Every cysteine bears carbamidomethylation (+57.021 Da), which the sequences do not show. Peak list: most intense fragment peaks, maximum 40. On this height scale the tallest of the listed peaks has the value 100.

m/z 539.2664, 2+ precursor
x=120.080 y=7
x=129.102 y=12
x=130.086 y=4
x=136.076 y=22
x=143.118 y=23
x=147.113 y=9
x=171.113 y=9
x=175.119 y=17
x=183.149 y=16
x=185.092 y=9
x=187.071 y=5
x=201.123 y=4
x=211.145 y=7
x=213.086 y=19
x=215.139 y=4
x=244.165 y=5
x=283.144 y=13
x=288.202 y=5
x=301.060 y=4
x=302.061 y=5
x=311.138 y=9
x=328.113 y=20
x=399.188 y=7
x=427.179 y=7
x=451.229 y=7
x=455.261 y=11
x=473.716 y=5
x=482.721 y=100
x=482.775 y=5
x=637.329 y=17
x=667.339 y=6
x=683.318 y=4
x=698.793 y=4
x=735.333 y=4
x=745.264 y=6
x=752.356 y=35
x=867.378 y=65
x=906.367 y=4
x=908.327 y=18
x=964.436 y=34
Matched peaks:
mz,ion
120.08,immonium F
175.12,y1
183.15,a2
185.09,int(PD-28)
211.15,b2
213.09,int(PD)
328.11,int(PDD)
427.18,int(PDDV)
451.23,y3
473.72,y8-18(2+)
482.72,y8(2+)
637.33,y5
735.33,y6-17
752.36,y6
867.38,y7
964.44,y8
Top hit: LPDDVSFER
Estimated probability: 0.99
PTMs: none
Molecular formula: C47H72N12O17
Precursor mass error: +4.1 ppm
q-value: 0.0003
Measured neutral mass: 1076.518 Da
Residues whose order the peaks leave open: V5-S6, F7-E8

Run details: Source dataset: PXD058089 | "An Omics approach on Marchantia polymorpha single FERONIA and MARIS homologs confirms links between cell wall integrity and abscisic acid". This one is from Marchantia polymorpha. The sample: run type: fraction series; material: thallus with rhizoids; pooled conditions: Tak-1, Tak-2, Mpfer-1, Mpmri-1; extract: strong cation exchange fractionation; fraction: SCX fraction 5. Enzymatic digestion was performed using trypsin. Instrument used: Q Exactive Plus. Fragmentation used: HCD.